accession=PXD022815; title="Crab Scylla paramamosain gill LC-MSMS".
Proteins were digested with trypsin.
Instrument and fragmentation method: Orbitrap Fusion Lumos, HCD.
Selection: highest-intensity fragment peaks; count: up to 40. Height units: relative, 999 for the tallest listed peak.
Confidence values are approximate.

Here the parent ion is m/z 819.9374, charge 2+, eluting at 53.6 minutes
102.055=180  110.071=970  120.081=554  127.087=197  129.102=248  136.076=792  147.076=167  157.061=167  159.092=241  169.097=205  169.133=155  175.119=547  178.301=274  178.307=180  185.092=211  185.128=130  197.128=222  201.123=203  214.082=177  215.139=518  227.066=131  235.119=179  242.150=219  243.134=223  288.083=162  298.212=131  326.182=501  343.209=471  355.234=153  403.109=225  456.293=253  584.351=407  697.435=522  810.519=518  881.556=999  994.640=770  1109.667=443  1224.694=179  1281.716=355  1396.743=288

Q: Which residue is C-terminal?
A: R, that is, arginine.

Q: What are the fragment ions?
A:
175.119 y1 +R
343.209 y3 +PA
456.293 y4 +L
584.351 y5 +Q
697.435 y6 +I
810.519 y7 +L
881.556 y8 +A
994.640 y9 +I
1109.667 y10 +D
1224.694 y11 +N[Deamidated]
1281.716 y12 +G
1396.743 y13 +D
243.134 b2 +IE
326.182 y3-NH3
215.139 a2
169.097 internal PA
185.128 internal IA
242.150 internal IQ
288.083 internal DGN[Deamidated]
298.212 internal IAL
355.234 internal LIQ
403.109 internal DGN[Deamidated]D
102.055 imm(E)

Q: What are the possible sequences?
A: IEDGN[Deamidated]DIALIQLPAR
Confidence in the match: very strong
Not ruled out: none found

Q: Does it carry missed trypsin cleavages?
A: No missed sites.

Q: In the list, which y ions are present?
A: y1, y3, y4, y5, y6, y7, y8, y9, y10, y11, y12 and y13.